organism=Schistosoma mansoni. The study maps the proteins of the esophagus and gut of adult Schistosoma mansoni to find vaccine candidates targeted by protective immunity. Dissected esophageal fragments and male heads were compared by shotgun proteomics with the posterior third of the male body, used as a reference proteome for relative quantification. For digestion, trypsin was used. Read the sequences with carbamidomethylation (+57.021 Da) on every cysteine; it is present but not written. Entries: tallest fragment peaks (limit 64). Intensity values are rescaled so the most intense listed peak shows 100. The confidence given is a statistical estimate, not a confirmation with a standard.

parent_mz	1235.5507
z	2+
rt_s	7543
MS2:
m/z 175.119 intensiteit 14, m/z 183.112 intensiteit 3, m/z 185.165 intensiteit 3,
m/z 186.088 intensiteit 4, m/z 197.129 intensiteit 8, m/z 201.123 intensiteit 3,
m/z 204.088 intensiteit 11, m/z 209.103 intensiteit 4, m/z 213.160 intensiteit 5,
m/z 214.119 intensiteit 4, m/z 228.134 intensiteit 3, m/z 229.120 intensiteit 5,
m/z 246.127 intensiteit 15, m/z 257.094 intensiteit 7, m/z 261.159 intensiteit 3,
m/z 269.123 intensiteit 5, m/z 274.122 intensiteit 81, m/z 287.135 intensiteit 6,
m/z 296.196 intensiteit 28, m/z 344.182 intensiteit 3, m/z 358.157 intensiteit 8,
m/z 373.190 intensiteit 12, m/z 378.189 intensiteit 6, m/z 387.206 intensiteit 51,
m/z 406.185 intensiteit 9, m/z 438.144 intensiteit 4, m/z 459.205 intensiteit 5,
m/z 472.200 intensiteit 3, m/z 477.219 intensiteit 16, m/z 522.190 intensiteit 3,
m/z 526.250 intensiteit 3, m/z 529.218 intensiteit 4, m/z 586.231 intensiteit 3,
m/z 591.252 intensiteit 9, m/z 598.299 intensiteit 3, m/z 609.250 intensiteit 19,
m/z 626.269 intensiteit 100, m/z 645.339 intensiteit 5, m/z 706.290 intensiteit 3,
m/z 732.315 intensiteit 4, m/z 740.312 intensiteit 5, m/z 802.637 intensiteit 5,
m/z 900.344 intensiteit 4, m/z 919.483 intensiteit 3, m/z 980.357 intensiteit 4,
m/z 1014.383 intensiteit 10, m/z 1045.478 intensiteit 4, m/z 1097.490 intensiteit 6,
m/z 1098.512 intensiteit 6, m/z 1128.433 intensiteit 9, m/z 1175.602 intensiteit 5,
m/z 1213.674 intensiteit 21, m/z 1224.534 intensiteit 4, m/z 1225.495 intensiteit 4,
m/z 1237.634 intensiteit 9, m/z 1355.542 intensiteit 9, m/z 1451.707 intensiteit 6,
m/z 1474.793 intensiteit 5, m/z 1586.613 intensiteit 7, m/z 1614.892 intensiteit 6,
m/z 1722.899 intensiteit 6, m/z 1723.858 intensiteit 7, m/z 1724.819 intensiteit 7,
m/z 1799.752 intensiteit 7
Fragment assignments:
358.157	y3
472.200	y4
529.218	y5
626.269	y6
740.312	y7
900.344	y8
1014.383	y9
1128.433	y10
1355.542	y12
1799.752	y16
274.122	b2
387.206	b3
609.250	y6-NH3
1098.512	b10-NH3
246.127	a2
185.165	LV-CO internal
186.088	GQ internal
201.123	ID-CO internal
209.103	HA internal
213.160	LV internal
228.134	NL internal
229.120	ID internal
269.123	NPG internal
287.135	GQT internal
373.190	CLV internal
406.185	PGNH internal
477.219	PGNHA internal
Match: LCLVGQTIDDNLNNCNPGNHAM
Certainty: firm
Formula: C99H160N32O36S3
Monoisotopic mass: 2469.0835 Da
Precursor error: +1.3 ppm
Backbone bonds with an ion: 12 of 21
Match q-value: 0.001
Protein match: Putative profilin splice variant 4 (PFN1, G4VTE3)
Taxon: Schistosoma mansoni
Precursor neutral mass: 2469.087 Da
Peptide ends: one end was not made by the enzyme